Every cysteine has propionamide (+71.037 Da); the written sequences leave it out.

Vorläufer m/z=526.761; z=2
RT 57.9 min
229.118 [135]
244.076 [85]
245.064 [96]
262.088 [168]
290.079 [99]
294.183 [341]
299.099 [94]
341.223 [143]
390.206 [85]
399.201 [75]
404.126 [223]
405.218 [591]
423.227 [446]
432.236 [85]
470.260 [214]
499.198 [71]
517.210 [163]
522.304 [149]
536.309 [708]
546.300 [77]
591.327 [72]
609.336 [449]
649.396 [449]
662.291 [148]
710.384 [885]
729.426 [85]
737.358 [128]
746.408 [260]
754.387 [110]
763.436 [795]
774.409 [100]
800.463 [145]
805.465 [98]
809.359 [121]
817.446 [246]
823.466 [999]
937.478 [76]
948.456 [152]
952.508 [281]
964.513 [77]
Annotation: {"y2": 294.183, "y3": 423.227, "y4": 536.309, "y5": 649.396, "y6": 763.436, "y7": 937.478, "b2": 290.079, "b3": 404.126, "b4": 517.210, "y3-H2O": 405.218, "y6-NH3": 746.408, "b4-H2O": 499.198, "a2": 262.088, "LEF internal": 390.206, "NLLE internal": 470.260}
Ranking:
* DCNLLEFK, very high
PTMs: only the fixed ones | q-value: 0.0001 | Source protein: V-type proton ATPase subunit C 1 (ATP6V1C1, P21283) | Taxon: Homo sapiens | Neutral mass: 1051.507 Da

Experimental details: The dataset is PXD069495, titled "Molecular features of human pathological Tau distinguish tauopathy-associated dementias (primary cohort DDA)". Taxonomy: Homo sapiens. Pathological Tau was isolated from post-mortem brains of people with different tauopathies (Alzheimer disease, familial AD, chronic traumatic encephalopathy, corticobasal degeneration, Pick's disease, progressive supranuclear palsy, dementia with Lewy bodies) and healthy controls to map disease-specific post-translational modifications. This subset holds data-dependent acquisition runs of sarkosyl-insoluble Tau fractions from Alzheimer disease and chronic traumatic encephalopathy cases. Conditions of this sample: material: cerebral cortex; clinical group: Alzheimer disease; extract: sarkosyl-insoluble fraction. Digestion enzyme: trypsin. The mass spectrometer used for acquisition was timsTOF Pro.